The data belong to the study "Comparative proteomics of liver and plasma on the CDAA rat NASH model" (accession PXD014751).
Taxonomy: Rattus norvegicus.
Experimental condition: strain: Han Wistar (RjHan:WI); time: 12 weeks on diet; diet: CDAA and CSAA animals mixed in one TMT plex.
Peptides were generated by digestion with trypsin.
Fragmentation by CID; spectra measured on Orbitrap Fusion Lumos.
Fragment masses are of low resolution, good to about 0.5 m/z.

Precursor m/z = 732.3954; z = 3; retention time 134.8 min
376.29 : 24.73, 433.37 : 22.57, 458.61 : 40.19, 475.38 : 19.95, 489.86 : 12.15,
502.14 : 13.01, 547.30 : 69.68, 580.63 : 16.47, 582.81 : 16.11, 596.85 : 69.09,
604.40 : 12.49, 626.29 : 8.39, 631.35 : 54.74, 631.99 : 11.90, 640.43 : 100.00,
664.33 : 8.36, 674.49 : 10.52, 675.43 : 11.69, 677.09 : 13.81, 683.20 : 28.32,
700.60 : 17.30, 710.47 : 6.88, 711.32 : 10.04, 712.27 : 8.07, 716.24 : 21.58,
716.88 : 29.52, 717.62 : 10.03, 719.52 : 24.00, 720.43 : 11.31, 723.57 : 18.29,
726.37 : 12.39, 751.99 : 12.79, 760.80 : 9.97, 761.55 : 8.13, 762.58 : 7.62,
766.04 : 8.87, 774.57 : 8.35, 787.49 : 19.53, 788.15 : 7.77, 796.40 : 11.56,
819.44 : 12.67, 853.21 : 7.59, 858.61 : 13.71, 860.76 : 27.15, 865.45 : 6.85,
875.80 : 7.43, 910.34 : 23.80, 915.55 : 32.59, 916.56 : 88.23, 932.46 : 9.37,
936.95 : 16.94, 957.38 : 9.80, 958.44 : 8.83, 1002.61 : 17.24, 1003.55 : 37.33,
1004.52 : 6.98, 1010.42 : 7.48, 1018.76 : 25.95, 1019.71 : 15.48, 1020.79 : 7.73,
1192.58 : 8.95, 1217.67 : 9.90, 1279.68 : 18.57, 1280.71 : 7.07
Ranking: {"(tmt)-TYFSHIDVSPGSAQ(deam)VK(tmt)": "high"}
Molecular formula: C94[13C]8H157N21[15N]2O30 | Calculated monoisotopic mass: 2194.1676 Da | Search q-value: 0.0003 | Neutral mass: 2194.164 Da | Residues the ladder does not order: T1-H5
Peak annotations:
376.29	y1
475.38	y2
604.40	y3
675.43	y4
819.44	y6
916.56	y7
1003.55	y8
1217.67	y10
865.45	b5
433.37	b5^2
489.86	b6^2
547.30	b7^2
1192.58	b8
596.85	b8^2
1279.68	b9
640.43	b9^2
717.62	b11^2
760.80	b12^2
796.40	b13^2
910.34	b15^2
710.47	b4-H2O
631.35	b9-H2O^2
751.99	b12-H2O^2
787.49	b13-H2O^2
1004.52	y8+i
1280.71	b9+i